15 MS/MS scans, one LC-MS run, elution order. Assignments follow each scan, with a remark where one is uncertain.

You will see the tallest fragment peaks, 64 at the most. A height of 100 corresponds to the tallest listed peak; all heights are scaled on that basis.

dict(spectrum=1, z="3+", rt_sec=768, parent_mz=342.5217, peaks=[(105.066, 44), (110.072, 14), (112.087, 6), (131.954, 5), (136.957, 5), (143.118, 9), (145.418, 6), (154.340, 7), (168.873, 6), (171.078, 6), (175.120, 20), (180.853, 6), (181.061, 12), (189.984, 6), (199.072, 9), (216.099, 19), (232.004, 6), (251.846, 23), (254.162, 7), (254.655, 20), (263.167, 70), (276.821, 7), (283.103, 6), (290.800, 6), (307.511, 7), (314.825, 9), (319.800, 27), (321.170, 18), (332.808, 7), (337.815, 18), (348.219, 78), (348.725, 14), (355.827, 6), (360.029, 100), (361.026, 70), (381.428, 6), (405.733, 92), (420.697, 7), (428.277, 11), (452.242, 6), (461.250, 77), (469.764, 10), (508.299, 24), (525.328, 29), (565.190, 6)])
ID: SQDGLPPRR 0.99
Chemical formula: C42H72N16O14
Calculated monoisotopic mass: 1024.5414 Da
Matched intensity: 50%
Bond coverage: 6 of 8
What each peak is: 112.09: immonium R-NH3, 175.12: y1, 199.07: b2-NH3, 216.10: b2, 254.16: internal PR, 254.66: y4-NH3 2+, 263.17: y4 2+, 348.22: y6 2+, 405.73: y7 2+, 428.28: y3, 461.25: y8-NH3 2+, 469.76: y8 2+, 508.30: y4-NH3, 525.33: y4

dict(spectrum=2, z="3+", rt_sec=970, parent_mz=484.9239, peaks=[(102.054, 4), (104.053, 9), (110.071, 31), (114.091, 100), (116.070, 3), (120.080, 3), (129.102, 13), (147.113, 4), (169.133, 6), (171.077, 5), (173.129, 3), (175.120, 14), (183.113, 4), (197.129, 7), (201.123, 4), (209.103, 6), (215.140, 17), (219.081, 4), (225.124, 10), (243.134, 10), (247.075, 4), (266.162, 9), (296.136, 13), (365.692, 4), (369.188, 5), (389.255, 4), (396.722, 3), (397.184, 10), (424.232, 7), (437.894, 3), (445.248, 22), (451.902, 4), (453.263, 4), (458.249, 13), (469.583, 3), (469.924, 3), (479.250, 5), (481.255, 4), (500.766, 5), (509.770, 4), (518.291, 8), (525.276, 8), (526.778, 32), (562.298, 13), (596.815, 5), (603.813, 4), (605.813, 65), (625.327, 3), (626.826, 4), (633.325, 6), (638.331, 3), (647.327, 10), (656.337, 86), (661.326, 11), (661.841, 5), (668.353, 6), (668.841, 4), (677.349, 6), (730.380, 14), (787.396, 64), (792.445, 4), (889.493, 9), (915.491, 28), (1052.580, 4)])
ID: [Acetyl]-VTSAHKGPDETLR 0.90
Chemical formula: C61H101N19O22
Calculated monoisotopic mass: 1451.7369 Da
Matched intensity: 75%
Bond coverage: 11 of 12
What each peak is: 102.05: immonium E, 110.07: immonium H, 114.09: a1, 175.12: y1, 209.10: internal AH, 215.14: a2, 225.12: b2-H2O, 243.13: b2, 266.16: internal HK, 296.14: internal SAH, 365.69: y6 2+, 389.26: y3, 397.18: internal TSAH, 424.23: internal SAHK, 437.89: y12 3+, 458.25: y8 2+, 479.25: parent-NH3 3+, 518.29: y4, 526.78: y9 2+, 562.30: y10 2+, 596.82: y11-H2O 2+, 605.81: y11 2+, 633.33: y5, 647.33: y12-H2O 2+, 656.34: y12 2+, 730.38: y6, 787.40: y7, 915.49: y8

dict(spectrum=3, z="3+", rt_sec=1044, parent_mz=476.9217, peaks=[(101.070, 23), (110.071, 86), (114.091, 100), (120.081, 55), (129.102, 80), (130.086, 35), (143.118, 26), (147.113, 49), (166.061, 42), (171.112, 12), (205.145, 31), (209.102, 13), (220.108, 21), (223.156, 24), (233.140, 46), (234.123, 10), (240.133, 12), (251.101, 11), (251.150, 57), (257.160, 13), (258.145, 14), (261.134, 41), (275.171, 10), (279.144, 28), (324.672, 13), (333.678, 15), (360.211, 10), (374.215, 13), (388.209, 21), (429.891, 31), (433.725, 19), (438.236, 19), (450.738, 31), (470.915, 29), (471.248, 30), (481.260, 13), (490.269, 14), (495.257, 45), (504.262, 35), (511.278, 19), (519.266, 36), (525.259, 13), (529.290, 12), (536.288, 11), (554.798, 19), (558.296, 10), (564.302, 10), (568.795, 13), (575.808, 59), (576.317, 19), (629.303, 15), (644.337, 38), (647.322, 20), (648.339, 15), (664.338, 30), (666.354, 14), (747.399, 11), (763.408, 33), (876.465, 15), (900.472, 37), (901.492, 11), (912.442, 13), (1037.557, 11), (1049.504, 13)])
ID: [Acetyl]-VHLHHVQNFQK 0.99
Chemical formula: C65H97N21O16
Calculated monoisotopic mass: 1427.7422 Da
Matched intensity: 71%
Bond coverage: 10 of 10
What each peak is: 101.07: immonium Q, 110.07: immonium H, 114.09: a1, 120.08: immonium F, 129.10: y1-H2O, 130.09: y1-NH3, 147.11: y1, 251.15: a2, 257.16: y2-H2O, 258.15: y2-NH3, 261.13: b2-H2O, 275.17: y2, 279.14: b2, 324.67: b5-H2O 2+, 333.68: b5 2+, 374.22: b3-H2O, 388.21: internal HLH, 438.24: b7-H2O 2+, 450.74: y7 2+, 470.92: parent-H2O 3+, 471.25: parent-NH3 3+, 495.26: b8-H2O 2+, 504.26: b8 2+, 511.28: b4-H2O, 519.27: y8 2+, 529.29: b4, 536.29: y4, 568.80: b9-H2O 2+, 575.81: y9 2+, 644.34: y10 2+, 647.32: y5-NH3, 648.34: b5-H2O, 664.34: y5, 666.35: b5, 747.40: b6-H2O, 763.41: y6, 900.47: y7

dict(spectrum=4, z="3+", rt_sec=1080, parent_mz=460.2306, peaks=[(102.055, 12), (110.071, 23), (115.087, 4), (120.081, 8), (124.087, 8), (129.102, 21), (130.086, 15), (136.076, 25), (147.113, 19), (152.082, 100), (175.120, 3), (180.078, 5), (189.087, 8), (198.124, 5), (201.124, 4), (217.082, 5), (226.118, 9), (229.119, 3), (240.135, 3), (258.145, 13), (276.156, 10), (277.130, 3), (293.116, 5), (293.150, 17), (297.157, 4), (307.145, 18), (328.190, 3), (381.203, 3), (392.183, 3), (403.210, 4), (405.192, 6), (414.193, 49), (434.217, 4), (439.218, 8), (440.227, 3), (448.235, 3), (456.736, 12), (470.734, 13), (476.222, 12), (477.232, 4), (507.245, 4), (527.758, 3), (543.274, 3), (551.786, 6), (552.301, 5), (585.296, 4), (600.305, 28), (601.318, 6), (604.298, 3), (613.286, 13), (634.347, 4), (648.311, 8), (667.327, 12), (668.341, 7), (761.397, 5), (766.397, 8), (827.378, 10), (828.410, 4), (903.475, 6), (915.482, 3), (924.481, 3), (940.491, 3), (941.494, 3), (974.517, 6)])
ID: [Acetyl]-HPQAHVDIYEK 0.99
Chemical formula: C62H91N17O19
Calculated monoisotopic mass: 1377.6677 Da
Matched intensity: 76%
Bond coverage: 10 of 10
What each peak is: 102.06: immonium E, 110.07: immonium H, 129.10: y1-H2O, 130.09: y1-NH3, 136.08: immonium Y, 147.11: y1, 152.08: a1, 180.08: b1, 198.12: internal PQ-CO, 201.12: internal DI-CO, 226.12: internal PQ, 229.12: internal DI, 258.15: y2-H2O, 276.16: y2, 277.13: b2, 293.12: internal YE, 297.16: internal PQA, 307.15: b5 2+, 392.18: internal DIY, 405.19: b3, 414.19: b7 2+, 434.22: internal PQAH, 439.22: y3, 470.73: b8 2+, 476.22: b4, 543.27: y9-NH3 2+, 551.79: y9 2+, 552.30: y4, 600.31: y10 2+, 613.29: b5, 648.31: internal PQAHVD, 667.33: y5, 766.40: y6, 827.38: b7

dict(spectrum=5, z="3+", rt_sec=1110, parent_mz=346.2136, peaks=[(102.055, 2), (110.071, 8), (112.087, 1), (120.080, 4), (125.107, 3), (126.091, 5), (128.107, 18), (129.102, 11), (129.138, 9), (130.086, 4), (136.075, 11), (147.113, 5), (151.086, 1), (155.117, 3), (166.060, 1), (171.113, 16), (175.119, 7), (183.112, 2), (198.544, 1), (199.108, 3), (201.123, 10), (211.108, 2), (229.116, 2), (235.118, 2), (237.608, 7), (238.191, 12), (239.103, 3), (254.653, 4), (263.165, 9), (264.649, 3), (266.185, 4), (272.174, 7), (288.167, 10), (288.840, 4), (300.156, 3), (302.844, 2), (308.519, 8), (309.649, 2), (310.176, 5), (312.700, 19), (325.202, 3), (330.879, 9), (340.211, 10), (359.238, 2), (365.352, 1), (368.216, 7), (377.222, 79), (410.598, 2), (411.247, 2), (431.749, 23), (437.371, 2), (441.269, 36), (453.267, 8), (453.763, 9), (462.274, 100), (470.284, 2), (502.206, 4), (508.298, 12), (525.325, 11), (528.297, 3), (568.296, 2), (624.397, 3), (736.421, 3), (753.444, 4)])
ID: [Acetyl]-IKEVPRPR 0.99
Chemical formula: C46H81N15O12
Calculated monoisotopic mass: 1035.6189 Da
Matched intensity: 41%
Bond coverage: 6 of 7
What each peak is: 102.06: immonium E, 112.09: immonium R-NH3, 128.11: a1, 175.12: y1, 254.65: y4-NH3 2+, 263.17: y4 2+, 266.19: b2-H2O, 272.17: y2, 312.70: y5 2+, 340.21: parent-H2O 3+, 368.22: y6-H2O 2+, 377.22: y6 2+, 411.25: y3-NH3, 441.27: y7 2+, 508.30: y4-NH3, 525.33: y4, 624.40: y5

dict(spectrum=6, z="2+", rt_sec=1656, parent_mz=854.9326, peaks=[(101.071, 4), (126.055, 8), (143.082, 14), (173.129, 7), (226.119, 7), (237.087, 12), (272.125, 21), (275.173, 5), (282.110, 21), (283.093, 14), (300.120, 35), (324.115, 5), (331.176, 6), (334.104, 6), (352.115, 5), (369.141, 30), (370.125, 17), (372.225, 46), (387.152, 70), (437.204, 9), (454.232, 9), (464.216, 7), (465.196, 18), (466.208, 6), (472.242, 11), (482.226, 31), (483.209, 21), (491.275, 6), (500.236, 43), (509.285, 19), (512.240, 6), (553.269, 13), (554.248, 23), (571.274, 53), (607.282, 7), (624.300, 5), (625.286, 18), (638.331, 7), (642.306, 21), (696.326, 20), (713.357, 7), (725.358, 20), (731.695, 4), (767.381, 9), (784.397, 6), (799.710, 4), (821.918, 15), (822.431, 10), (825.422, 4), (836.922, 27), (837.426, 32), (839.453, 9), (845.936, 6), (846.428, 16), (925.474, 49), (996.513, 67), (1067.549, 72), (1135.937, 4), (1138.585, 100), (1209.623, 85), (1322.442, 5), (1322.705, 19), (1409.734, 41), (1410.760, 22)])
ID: [Acetyl]-QESLAAAASISEHPQK 0.99
Chemical formula: C72H117N21O27
Calculated monoisotopic mass: 1707.8428 Da
Matched intensity: 78%
Bond coverage: 12 of 15
What each peak is: 101.07: immonium Q, 143.08: a1, 226.12: internal PQ, 272.13: a2, 275.17: y2, 282.11: b2-H2O, 283.09: b2-NH3, 300.12: b2, 369.14: b3-H2O, 370.13: b3-NH3, 372.23: y3, 387.15: b3, 454.23: y8-H2O 2+, 472.24: a4, 482.23: b4-H2O, 483.21: b4-NH3, 491.28: y4-H2O, 500.24: b4, 509.29: y4, 553.27: b5-H2O, 554.25: b5-NH3, 571.27: b5, 624.30: b6-H2O, 625.29: b6-NH3, 638.33: y5, 642.31: b6, 696.33: b7-NH3, 725.36: y6, 925.47: y8, 996.51: y9, 1067.55: y10, 1138.59: y11, 1209.62: y12, 1322.71: y13, 1409.73: y14

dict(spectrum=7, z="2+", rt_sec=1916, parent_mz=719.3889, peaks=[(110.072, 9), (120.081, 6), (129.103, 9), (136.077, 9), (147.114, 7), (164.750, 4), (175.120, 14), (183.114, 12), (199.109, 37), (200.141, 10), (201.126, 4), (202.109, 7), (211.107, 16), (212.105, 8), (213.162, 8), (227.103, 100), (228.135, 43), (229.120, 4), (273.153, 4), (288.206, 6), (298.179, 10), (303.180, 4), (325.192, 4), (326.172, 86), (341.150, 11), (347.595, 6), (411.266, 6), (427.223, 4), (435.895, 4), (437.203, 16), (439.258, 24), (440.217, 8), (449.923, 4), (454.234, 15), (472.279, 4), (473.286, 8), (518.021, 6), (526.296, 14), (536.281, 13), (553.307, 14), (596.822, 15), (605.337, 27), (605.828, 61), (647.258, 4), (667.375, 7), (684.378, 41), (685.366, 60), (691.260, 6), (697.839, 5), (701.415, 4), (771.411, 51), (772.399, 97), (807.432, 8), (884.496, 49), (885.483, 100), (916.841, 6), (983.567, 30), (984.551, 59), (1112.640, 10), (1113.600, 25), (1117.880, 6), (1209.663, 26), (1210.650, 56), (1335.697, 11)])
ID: LNPEVLSPN[Deamidated]AVQR 0.98
Chemical formula: C62H104N18O21
Calculated monoisotopic mass: 1436.7623 Da
Matched intensity: 70%
Bond coverage: 9 of 12
What each peak is: 175.12: y1, 183.11: internal LS-H2O, 199.11: internal PE-CO, 200.14: a2, 201.13: internal LS, 211.11: b2-NH3, 212.11: internal NP, 213.16: internal VL, 227.10: internal PE, 228.14: b2, 229.12: internal EV, 298.18: internal LSP, 303.18: y2, 325.19: b3, 326.17: internal PEV, 341.15: internal NPE, 437.20: b4-NH3, 439.26: internal PEVL, 440.22: internal NPEV, 454.23: b4, 473.29: y4, 536.28: b5-NH3, 553.31: b5, 596.82: y11-H2O 2+, 605.83: y11 2+, 685.37: y6, 772.40: y7, 885.48: y8, 984.55: y9, 1113.60: y10, 1210.65: y11

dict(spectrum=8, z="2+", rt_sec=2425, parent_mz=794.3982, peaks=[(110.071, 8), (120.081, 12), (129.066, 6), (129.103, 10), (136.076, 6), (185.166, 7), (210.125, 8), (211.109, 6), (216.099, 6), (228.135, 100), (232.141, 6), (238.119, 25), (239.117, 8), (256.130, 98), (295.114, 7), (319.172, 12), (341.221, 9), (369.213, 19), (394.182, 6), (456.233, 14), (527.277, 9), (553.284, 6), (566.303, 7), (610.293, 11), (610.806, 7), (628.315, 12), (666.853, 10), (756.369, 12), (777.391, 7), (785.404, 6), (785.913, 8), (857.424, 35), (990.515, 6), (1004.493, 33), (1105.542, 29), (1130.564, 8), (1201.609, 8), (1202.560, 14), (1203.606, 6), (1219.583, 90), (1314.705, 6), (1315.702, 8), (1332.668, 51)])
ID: [Acetyl]-NVINTFTQTAHSGR 0.99
Chemical formula: C67H106N22O23
Calculated monoisotopic mass: 1586.7801 Da
Matched intensity: 79%
Bond coverage: 10 of 13
What each peak is: 110.07: immonium H, 120.08: immonium F, 129.07: a1, 216.10: internal NT, 228.14: a2, 232.14: y2, 238.12: b2-H2O, 256.13: b2, 319.17: y3, 341.22: a3, 369.21: b3, 456.23: y4, 610.29: y11 2+, 628.32: y6, 756.37: y7, 857.42: y8, 1004.49: y9, 1105.54: y10, 1202.56: y11-NH3, 1219.58: y11, 1332.67: y12

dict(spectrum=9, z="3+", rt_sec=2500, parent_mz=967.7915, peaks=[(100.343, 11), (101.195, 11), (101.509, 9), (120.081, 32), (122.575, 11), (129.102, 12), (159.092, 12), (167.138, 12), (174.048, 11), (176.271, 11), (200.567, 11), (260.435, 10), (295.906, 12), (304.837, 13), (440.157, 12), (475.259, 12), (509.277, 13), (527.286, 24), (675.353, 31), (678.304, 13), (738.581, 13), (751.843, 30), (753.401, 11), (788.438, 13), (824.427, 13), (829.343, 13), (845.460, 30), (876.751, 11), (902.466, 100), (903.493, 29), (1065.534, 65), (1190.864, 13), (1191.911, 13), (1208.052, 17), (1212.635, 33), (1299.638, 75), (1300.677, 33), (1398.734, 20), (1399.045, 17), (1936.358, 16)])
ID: EKTPAPAEGQC[Carbamidomethyl]ADFVSFYGGLAETAQR via the M+1 peak 0.90
Chemical formula: C126H190N34O43S
Calculated monoisotopic mass: 2899.3447 Da
Matched intensity: 56%
Bond coverage: 11 of 26
What each peak is: 120.08: immonium F, 475.26: y4, 509.28: b5-H2O, 527.29: b5, 675.35: y6, 678.30: b13 2+, 751.84: b14 2+, 788.44: y7, 824.43: b8, 845.46: y8, 902.47: y9, 1065.53: y10, 1299.64: y12, 1398.73: y13

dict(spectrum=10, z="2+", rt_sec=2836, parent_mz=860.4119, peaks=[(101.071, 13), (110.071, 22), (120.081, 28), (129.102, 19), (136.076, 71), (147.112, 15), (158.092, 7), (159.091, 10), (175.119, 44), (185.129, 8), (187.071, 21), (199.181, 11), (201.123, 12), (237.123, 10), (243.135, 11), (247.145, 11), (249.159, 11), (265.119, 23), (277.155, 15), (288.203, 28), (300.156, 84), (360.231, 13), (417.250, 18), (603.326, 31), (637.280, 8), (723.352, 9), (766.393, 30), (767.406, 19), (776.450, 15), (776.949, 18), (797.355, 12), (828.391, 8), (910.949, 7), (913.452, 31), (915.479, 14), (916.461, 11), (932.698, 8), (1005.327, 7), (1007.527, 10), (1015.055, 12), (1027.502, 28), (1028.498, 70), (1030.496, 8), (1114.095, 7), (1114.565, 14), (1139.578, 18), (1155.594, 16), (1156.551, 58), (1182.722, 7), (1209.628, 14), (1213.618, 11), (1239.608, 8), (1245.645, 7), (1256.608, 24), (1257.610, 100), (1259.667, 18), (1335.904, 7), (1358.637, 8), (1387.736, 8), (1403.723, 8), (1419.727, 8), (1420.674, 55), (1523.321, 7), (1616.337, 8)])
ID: ADIYTQ[Deamidated]NFYWELR 0.50 or ADIYTQN[Deamidated]FYWELR 0.40
Positional isomers that this scan does not fully resolve.
What each peak is, assuming the first: 120.08: immonium F, 136.08: immonium Y, 158.09: y1-NH3, 159.09: immonium W, 175.12: y1, 187.07: b2, 237.12: internal YT-CO, 243.14: internal EL, 249.16: internal IY-CO, 265.12: internal YT, 277.16: internal IY, 288.20: y2, 300.16: b3, 417.25: y3, 603.33: y4, 766.39: y5, 913.45: y6, 1027.50: y7, 1156.55: y8, 1257.61: y9, 1420.67: y10

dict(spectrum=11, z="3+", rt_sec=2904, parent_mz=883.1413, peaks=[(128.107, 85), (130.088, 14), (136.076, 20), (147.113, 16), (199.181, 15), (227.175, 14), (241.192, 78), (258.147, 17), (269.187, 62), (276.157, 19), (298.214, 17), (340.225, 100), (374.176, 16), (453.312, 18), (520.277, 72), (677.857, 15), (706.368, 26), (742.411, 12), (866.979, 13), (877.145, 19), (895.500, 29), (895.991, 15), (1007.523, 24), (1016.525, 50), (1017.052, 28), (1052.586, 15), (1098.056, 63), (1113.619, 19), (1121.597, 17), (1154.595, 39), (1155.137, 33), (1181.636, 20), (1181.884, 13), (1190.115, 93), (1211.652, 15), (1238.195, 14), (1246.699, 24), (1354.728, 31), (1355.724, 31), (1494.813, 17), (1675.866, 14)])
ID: [Acetyl]-LLALYNQGHIKPHIDSVWPFEK 0.90
Chemical formula: C126H187N31O32
Calculated monoisotopic mass: 2646.3958 Da
Matched intensity: 68%
Bond coverage: 9 of 21
What each peak is: 128.11: a1, 130.09: y1-NH3, 136.08: immonium Y, 147.11: y1, 241.19: a2, 258.15: y2-H2O, 269.19: b2, 276.16: y2, 298.21: internal LAL, 340.23: b3, 453.31: b4, 520.28: y4, 706.37: y5, 866.98: y14 2+, 877.15: parent-H2O 3+, 1007.52: y17-H2O 2+, 1016.53: y17 2+, 1098.06: y18 2+, 1154.60: y19 2+, 1190.12: y20 2+

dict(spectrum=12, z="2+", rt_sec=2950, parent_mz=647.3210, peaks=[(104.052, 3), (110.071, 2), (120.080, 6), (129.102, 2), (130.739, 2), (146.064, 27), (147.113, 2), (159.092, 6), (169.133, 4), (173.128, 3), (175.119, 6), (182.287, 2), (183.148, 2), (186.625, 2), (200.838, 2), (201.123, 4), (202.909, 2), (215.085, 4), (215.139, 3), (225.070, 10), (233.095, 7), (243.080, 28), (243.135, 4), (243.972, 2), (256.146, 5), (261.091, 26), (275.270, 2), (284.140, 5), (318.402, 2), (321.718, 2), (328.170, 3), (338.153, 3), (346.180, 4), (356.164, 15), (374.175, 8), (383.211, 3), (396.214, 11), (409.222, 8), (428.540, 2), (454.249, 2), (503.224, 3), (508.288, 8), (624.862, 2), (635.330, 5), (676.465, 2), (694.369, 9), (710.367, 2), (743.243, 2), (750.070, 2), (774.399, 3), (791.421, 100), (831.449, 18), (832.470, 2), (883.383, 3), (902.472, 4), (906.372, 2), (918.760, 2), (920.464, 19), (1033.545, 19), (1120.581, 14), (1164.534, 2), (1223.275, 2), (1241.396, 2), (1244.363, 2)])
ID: [Acetyl]-MSLEPWVAYR 0.99
Chemical formula: C60H88N14O16S
Calculated monoisotopic mass: 1292.6223 Da
Matched intensity: 76%
Bond coverage: 8 of 9
What each peak is: 104.05: immonium M, 146.06: a1, 159.09: immonium W, 173.13: internal SL-CO, 175.12: y1, 201.12: internal SL, 215.14: internal LE-CO, 233.10: a2, 243.08: b2-H2O, 243.14: internal LE, 256.15: internal PW-CO, 261.09: b2, 284.14: internal PW, 346.18: a3, 356.16: b3-H2O, 374.18: b3, 383.21: internal PWV, 396.21: y6 2+, 409.22: y3, 454.25: internal PWVA, 508.29: y4, 694.37: y5, 774.40: y6-NH3, 791.42: y6, 920.46: y7, 1033.55: y8, 1120.58: y9

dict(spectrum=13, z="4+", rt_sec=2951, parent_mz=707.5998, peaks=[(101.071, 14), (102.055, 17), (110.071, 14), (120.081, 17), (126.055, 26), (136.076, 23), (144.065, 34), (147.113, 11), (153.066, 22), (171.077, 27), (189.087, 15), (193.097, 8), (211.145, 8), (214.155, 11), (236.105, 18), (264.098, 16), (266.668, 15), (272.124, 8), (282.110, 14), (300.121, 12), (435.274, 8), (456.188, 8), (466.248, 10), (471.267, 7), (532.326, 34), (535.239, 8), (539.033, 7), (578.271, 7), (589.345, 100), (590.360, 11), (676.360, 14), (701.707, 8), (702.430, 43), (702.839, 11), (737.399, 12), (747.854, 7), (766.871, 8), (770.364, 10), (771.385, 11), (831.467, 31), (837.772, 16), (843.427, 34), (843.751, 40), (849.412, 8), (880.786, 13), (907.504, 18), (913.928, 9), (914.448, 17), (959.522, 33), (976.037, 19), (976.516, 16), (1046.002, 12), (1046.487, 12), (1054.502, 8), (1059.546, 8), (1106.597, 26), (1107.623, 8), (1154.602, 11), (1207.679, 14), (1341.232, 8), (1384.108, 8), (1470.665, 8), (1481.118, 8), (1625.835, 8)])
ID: [Acetyl]-EQGYEDLHLEVHQTFQELGPIFR 0.90
Chemical formula: C128H187N33O40
Calculated monoisotopic mass: 2826.3613 Da
Matched intensity: 48%
Bond coverage: 9 of 22
What each peak is: 101.07: immonium Q, 102.06: immonium E, 110.07: immonium H, 120.08: immonium F, 136.08: immonium Y, 144.07: a1, 211.15: internal PI, 266.67: y4 2+, 272.12: a2, 282.11: b2-H2O, 300.12: b2, 435.27: y3, 471.27: y8-H2O 2+, 532.33: y4, 589.35: y5, 702.43: y6, 831.47: y7, 843.43: y21 3+, 959.52: y8, 1106.60: y9, 1154.60: y19 2+

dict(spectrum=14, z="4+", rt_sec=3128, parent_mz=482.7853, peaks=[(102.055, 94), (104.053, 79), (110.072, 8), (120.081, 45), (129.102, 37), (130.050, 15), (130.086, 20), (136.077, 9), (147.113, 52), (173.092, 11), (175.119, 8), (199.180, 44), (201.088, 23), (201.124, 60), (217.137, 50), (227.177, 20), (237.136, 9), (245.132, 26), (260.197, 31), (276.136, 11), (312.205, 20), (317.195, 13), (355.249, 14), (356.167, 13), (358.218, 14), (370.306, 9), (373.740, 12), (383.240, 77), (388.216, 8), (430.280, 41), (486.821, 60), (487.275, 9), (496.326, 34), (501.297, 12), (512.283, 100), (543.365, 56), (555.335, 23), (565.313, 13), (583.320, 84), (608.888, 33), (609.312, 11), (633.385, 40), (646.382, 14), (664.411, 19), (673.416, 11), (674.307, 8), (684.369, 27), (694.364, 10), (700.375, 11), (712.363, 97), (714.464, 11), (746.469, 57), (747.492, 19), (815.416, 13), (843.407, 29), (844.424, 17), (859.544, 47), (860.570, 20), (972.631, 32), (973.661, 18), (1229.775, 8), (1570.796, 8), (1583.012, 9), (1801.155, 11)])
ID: [Acetyl]-RLAEAEMLLLLHHVLK 0.99
Chemical formula: C88H150N24O22S
Calculated monoisotopic mass: 1927.1077 Da
Matched intensity: 77%
Bond coverage: 13 of 15
What each peak is: 102.06: immonium E, 104.05: immonium M, 110.07: immonium H, 129.10: y1-H2O, 130.09: y1-NH3, 147.11: y1, 173.09: internal AE-CO, 199.18: internal LL-CO, 201.09: internal AE, 217.14: internal ML-CO, 227.18: internal LL, 237.14: internal HV, 245.13: internal ML, 260.20: y2, 312.21: b2, 317.20: y5 2+, 355.25: a3, 358.22: internal MLL, 373.74: y6 2+, 383.24: b3, 430.28: y7 2+, 486.82: y8 2+, 487.28: internal LHHV, 496.33: y4, 501.30: internal LLHH, 512.28: b4, 543.37: y9 2+, 565.31: b5-H2O, 583.32: b5, 608.89: y10 2+, 633.39: y5, 684.37: a6, 712.36: b6, 746.47: y6, 843.41: b7, 859.54: y7, 972.63: y8

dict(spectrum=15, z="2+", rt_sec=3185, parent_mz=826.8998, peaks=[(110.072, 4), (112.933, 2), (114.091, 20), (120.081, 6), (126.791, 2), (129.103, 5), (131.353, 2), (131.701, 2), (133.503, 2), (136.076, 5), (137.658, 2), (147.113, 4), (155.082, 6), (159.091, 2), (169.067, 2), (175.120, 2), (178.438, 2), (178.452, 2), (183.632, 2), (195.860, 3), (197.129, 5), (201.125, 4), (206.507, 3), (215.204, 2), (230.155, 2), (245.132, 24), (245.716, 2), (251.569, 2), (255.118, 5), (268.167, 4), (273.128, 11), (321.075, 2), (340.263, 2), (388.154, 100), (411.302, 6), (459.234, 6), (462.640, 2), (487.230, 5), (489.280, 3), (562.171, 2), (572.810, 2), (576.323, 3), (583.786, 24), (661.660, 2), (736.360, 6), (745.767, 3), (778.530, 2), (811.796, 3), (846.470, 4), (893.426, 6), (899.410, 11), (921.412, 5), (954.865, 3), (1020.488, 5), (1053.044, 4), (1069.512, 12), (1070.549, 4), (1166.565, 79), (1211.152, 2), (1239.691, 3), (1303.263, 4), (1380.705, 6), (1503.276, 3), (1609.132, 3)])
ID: [Acetyl]-VMDVPGLYC[Carbamidomethyl]SGWVK 0.99
Chemical formula: C75H113N17O21S2
Calculated monoisotopic mass: 1651.7738 Da
Matched intensity: 71%
Bond coverage: 8 of 13
What each peak is: 114.09: a1, 129.10: y1-H2O, 136.08: immonium Y, 147.11: y1, 155.08: internal PG, 159.09: immonium W, 197.13: internal VP, 245.13: a2, 255.12: b2-H2O, 268.17: internal PGL, 273.13: b2, 388.15: b3, 487.23: b4, 489.28: y4, 576.32: y5, 583.79: y10 2+, 736.36: b7-H2O, 899.41: y7, 1069.51: y9, 1166.57: y10

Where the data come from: The sample was prepared from Homo sapiens. Digestion protease: trypsin. Ions fragmented via HCD.